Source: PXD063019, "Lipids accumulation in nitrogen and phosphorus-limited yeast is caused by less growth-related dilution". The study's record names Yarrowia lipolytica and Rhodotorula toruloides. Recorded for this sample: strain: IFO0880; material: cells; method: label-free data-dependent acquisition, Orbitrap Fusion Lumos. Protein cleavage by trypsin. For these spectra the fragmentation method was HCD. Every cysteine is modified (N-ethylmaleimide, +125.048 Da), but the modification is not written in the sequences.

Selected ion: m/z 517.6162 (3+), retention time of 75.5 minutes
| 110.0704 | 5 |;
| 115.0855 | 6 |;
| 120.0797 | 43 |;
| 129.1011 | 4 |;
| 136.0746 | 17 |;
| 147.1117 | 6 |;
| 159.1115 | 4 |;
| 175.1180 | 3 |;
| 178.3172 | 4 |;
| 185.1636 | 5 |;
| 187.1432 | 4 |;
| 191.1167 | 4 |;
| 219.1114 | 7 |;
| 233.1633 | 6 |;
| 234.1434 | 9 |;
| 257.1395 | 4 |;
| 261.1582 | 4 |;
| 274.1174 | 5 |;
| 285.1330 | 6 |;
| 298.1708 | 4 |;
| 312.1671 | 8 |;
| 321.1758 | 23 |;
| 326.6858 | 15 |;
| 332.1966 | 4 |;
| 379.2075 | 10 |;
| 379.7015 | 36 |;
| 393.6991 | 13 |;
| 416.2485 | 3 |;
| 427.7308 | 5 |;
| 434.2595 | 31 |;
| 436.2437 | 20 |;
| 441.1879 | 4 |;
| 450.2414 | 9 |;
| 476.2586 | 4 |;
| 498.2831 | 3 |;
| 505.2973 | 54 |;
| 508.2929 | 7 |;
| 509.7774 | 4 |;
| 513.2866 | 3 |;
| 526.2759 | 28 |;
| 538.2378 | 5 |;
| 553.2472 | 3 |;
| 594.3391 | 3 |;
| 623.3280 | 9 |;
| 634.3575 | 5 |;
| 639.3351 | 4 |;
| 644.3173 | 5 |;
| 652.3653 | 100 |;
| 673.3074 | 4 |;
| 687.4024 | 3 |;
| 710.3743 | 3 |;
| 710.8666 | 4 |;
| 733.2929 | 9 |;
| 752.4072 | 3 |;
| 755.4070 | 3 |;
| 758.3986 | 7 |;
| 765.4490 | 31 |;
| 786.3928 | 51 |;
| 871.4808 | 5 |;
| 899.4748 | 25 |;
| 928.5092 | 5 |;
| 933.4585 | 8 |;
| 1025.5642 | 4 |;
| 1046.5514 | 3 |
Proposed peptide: LQHFPYLFALSSK (prob. 99%)
Modified residues: none
Calculated mass: 1549.8293 Da
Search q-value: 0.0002
Precursor neutral mass: 1549.827 Da
Stretches of unproven order: L1-H3
Interpreted peaks:
  147.1117 y1
  234.1434 y2
  321.1758 y3
  434.2595 y4
  505.2973 y5
  652.3653 y6
  326.6858 y6 2+
  765.4490 y7
  928.5092 y8
  1025.5642 y9
  513.2866 y9 2+
  379.2075 b3
  526.2759 b4
  623.3280 b5
  312.1671 b5 2+
  786.3928 b6
  393.6991 b6 2+
  899.4748 b7
  450.2414 b7 2+
  1046.5514 b8
  129.1011 y1-H2O
  416.2485 y4-H2O
  634.3575 y6-H2O
  710.3743 y12-H2O 2+
  710.8666 y12-NH3 2+
  498.2831 a4
  758.3986 a6
  871.4808 a7
  191.1167 int. FA-CO
  219.1114 int. FA
  233.1633 int. LF-CO
  257.1395 int. HF-CO
  261.1582 int. LF
  285.1330 int. HF
  332.1966 int. LFA
  110.0704 Imm-H
  120.0797 Imm-F
  136.0746 Imm-Y